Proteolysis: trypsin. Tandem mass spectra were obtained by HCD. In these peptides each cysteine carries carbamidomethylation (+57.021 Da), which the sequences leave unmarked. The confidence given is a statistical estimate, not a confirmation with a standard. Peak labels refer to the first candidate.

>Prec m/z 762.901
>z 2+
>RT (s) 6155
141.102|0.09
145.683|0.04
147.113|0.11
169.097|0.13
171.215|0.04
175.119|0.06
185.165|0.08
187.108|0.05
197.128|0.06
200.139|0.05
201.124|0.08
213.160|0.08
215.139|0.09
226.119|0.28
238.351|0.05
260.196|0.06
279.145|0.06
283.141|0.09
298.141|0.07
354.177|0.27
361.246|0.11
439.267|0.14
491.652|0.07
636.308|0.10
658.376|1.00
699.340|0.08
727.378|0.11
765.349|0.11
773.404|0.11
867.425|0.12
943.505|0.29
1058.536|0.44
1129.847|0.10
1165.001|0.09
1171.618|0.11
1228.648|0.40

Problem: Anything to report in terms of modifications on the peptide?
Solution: No modification to report.

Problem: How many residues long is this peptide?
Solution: Number of residues: 15.

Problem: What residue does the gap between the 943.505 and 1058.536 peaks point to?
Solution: The separation is 115.031, consistent with aspartate (D) at residue mass 115.027.

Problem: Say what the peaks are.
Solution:
- y1, 147.113
- y2, 260.196
- y3, 361.246
- y6, 658.376
- y7, 773.404
- y9, 943.505
- y10, 1058.536
- y11, 1171.618
- y12, 1228.648
- y14++, 727.378
- b2, 169.097
- b4, 354.177
- b9, 867.425
- b3-H2O, 279.145
- a2, 141.102
- internal TL-H2O, 197.128
- internal TL, 215.139
- internal PQ, 226.119
- internal PQG, 283.141
- internal PEA, 298.141

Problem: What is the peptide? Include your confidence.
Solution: APQGIDGIDPEATLK (99%)

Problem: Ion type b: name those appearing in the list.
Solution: b2, b4 and b9.

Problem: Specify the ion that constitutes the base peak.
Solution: You are looking at y6 at m/z 658.376, which corresponds to the last 6 residues (PEATLK), charge 1+.

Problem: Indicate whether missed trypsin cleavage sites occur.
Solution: None were missed.